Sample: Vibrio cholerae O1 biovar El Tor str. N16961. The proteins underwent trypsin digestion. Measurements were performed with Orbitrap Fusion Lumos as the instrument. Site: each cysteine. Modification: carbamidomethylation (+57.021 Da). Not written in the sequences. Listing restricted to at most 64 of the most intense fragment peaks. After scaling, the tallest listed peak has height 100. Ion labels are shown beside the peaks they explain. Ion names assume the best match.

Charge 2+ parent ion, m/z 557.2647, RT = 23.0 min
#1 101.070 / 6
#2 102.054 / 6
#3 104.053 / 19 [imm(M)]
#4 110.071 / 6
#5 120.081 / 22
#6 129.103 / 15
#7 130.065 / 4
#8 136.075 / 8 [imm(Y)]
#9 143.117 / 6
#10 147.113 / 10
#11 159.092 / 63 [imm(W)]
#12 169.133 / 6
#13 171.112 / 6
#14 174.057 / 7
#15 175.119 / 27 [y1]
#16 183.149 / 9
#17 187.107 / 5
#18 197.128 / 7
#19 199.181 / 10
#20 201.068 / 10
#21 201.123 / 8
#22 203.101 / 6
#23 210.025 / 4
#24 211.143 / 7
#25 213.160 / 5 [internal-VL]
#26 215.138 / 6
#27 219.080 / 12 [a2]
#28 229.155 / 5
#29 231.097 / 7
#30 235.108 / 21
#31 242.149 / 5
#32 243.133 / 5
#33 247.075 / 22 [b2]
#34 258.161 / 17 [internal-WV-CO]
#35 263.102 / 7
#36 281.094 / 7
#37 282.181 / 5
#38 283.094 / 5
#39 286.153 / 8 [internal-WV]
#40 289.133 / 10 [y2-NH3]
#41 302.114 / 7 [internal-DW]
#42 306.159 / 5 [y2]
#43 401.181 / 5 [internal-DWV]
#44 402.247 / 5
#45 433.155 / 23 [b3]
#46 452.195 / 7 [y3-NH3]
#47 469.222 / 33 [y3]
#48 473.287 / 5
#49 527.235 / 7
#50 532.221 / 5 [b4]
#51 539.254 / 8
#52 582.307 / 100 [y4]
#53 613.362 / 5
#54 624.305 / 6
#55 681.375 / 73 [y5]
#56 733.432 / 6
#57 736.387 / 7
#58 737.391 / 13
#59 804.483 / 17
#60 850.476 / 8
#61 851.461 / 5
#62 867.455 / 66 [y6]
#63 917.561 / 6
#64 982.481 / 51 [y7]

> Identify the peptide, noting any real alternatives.
MDWVLYMR 99%

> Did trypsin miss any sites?
Count: 0.

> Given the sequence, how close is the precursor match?
We calculate m/z 557.2646, so the error is +0.1 ppm.

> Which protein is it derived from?
Outer membrane protein assembly factor BamD (bamD, Q9KU21), residues 103 to 110.

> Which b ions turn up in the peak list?
b2, b3 and b4.